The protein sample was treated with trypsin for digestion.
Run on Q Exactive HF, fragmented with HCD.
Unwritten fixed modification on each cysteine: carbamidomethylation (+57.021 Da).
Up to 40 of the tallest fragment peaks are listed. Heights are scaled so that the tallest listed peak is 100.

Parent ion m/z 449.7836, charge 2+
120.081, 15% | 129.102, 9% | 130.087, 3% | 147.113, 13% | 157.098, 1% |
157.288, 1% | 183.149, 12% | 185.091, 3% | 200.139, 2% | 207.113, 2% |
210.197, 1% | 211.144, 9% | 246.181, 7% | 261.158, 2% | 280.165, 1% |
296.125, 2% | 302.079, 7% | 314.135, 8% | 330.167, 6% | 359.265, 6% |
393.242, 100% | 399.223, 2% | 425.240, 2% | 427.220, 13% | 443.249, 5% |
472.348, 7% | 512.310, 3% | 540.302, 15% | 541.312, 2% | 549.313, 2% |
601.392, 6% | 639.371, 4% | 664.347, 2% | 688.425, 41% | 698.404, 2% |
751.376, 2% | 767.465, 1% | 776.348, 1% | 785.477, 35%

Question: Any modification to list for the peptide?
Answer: Negative.

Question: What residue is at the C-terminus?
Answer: K (lysine).

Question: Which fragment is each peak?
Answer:
147.113 → y1
246.181 → y2
359.265 → y3
472.348 → y4
601.392 → y5
688.425 → y6
785.477 → y7
393.242 → y7^2
211.144 → b2
427.220 → b4
540.302 → b5
129.102 → y1-H2O
130.087 → y1-NH3
767.465 → y7-H2O
280.165 → b3-H2O
183.149 → a2
399.223 → a4
512.310 → a5
157.098 → PS-CO internal
185.091 → PS internal
296.125 → PSE-H2O internal
314.135 → PSE internal
330.167 → SEI internal
443.249 → SEIL internal
639.371 → PSEILV internal

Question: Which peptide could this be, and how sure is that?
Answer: LPSEILVK, very strong, 99%

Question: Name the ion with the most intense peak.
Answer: m/z 393.242 = y7^2; the last 7 residues (PSEILVK), charge 2+.